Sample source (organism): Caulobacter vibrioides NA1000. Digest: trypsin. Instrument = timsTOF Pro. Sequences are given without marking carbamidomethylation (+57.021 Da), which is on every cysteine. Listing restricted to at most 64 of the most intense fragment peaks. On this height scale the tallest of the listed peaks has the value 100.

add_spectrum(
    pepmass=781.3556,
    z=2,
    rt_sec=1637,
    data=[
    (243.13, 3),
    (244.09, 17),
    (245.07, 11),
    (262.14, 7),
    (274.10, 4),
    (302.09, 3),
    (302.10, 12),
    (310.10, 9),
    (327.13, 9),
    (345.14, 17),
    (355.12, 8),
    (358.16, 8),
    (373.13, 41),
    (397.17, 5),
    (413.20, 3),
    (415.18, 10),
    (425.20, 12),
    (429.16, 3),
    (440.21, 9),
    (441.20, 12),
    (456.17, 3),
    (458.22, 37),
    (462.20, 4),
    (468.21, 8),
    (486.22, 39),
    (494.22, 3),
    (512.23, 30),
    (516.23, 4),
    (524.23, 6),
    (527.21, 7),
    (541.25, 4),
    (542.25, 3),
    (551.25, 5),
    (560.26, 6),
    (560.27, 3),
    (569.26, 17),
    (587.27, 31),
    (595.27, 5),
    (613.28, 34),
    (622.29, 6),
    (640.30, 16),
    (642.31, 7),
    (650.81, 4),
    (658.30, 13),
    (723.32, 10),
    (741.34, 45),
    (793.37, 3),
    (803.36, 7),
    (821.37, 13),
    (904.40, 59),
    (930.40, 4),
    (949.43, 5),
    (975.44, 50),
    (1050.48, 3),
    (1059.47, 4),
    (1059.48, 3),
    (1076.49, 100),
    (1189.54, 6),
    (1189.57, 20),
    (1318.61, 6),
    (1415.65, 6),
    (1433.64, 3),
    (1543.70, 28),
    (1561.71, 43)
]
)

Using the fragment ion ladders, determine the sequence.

For the precursor at m/z 781.3556 in charge state 2+, the neutral mass is 1560.697 Da.

From a start of water plus a proton (19.018), the y ions read from the C-terminal end:
y2 262.14: +243.12 = tentatively D + K, or R + S, order unknown
y3 425.20: +163.06 = Y
y4 512.23: +87.03 = S
y5 613.28: +101.05 = T
y6 741.34: +128.06 = Q
y7 904.40: +163.06 = Y
y8 975.44: +71.04 = A
y9 1076.49: +101.05 = T
y10 1189.57: +113.08 = L/I
y11 1318.61: +129.04 = E
y12 1433.64: +115.03 = D
From the last y ion to the intact peptide (MH+): 128.06 = tentatively Q, or A + G, order unknown

b series read N-terminus first; origin at a proton (1.007):
b? 244.09: +243.08 = tentatively D + Q, or E + N, or G + W, order unknown
b? 373.13: +129.04 = E
b? 486.22: +113.09 = L/I
b? 587.27: +101.05 = T
b? 658.30: +71.03 = A
b? 821.37: +163.07 = Y
b? 949.43: +128.06 = Q
b? 1050.48: +101.05 = T

Partial sequence: <gap 128.06>DELTAYQTSY<gap 243.12>. L stands for leucine or isoleucine, which have the same mass.

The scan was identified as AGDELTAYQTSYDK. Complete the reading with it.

The gap of 128.06 is AG, calculated 128.059.
The gap of 243.12 is DK, calculated 243.122.
The peptide's calculated mass is 1560.694 Da.

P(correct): 0.99
Explained peaks: y9 at 1076.49 | y7 at 904.40 | y8 at 975.44 | y6 at 741.34 | parent at 1561.71 | b4 at 373.13 | b5 at 486.22 | a5 at 458.22 | y5 at 613.28 | b6 at 587.27 | y4 at 512.23 | y10 at 1189.57 | b6-18 at 569.26 | a4 at 345.14 | b3 at 244.09 | b7-18 at 640.30 | b7 at 658.30 | b8 at 821.37 | y3 at 425.20 | internal GDE at 302.10 | internal DE at 245.07 | y6-18 at 723.32 | internal GDEL at 415.18 | b4-18 at 355.12 | internal DEL at 358.16 | b5-18 at 468.21 | b8-18 at 803.36 | y2 at 262.14 | y11 at 1318.61 | y5-18 at 595.27 | b9 at 949.43 | y9-17 at 1059.47 | y11-18(2+) at 650.81 | y12 at 1433.64 | a8 at 793.37 | b10 at 1050.48 | y4-18 at 494.22